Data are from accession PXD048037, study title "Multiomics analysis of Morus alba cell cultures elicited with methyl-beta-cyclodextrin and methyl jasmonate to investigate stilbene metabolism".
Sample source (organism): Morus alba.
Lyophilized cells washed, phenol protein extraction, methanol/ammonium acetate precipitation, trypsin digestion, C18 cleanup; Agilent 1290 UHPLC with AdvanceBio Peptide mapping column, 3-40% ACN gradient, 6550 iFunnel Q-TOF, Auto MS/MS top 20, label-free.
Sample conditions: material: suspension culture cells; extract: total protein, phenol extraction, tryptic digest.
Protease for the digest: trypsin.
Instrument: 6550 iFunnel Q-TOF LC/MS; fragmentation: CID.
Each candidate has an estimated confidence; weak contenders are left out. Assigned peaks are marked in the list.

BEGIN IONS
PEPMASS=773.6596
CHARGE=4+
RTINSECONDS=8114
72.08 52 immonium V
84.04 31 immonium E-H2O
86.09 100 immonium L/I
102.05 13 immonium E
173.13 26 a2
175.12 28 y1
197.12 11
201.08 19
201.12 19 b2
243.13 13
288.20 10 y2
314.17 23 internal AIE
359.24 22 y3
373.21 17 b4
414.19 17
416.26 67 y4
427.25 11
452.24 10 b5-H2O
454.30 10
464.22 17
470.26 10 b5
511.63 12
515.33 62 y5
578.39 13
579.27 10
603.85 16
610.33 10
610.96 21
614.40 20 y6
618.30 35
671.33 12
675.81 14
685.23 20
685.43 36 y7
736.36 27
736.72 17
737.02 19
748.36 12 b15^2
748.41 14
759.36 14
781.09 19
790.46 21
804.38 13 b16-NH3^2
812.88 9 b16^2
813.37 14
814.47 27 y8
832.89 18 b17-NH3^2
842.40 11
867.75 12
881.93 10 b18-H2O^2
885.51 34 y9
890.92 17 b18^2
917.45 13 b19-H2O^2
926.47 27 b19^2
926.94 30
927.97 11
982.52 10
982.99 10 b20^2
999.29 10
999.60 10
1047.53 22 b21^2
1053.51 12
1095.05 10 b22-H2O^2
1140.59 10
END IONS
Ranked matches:
- VTATPHLGASTMEAQEGVAIEIAEAVVGALR | almost certain
Modifications: none
Formula: C133H223N37O45S
Monoisotopic mass: 3090.6019 Da
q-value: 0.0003
From protein: D-3-phosphoglycerate dehydrogenase (L484_027470, W9RY65)
Residues: 151-181
Precursor neutral mass: 3090.609 Da
Order taken from the database: V1-T2, A3-T4, H6-Q15, G17-V18